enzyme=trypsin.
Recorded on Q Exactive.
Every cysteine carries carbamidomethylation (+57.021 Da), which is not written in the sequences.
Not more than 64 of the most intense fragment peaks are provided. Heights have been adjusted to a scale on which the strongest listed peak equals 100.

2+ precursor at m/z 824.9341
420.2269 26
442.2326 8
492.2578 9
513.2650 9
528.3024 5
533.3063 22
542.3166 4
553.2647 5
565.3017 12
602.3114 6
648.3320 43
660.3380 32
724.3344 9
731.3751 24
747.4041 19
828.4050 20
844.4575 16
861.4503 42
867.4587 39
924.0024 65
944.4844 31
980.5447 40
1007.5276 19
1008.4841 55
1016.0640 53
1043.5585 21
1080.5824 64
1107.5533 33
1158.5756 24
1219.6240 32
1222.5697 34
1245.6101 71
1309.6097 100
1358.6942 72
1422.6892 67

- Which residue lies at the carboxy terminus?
  R, arginine.

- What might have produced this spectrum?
  LILSDVM(ox)NVDITSGR
Confidence in the match: very high

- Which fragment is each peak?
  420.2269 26 y4+
442.2326 8 internal NVDI
492.2578 9 unknown
513.2650 9 unknown
528.3024 5 unknown
533.3063 22 y5+
542.3166 4 b5+
553.2647 5 unknown
565.3017 12 unknown
602.3114 6 unknown
648.3320 43 y6+
660.3380 32 unknown
724.3344 9 unknown
731.3751 24 unknown
747.4041 19 y7+
828.4050 20 unknown
844.4575 16 unknown
861.4503 42 y8+
867.4587 39 unknown
924.0024 65 unknown
944.4844 31 y9-CH4SO+
980.5447 40 unknown
1007.5276 19 unknown
1008.4841 55 y9+
1016.0640 53 unknown
1043.5585 21 y10-CH4SO+
1080.5824 64 unknown
1107.5533 33 y10+
1158.5756 24 y11-CH4SO+
1219.6240 32 unknown
1222.5697 34 y11+
1245.6101 71 y12-CH4SO+
1309.6097 100 y12+
1358.6942 72 y13-CH4SO+
1422.6892 67 y13+

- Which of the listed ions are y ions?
  y4, y5, y6, y7, y8, y9, y10, y11, y12 and y13.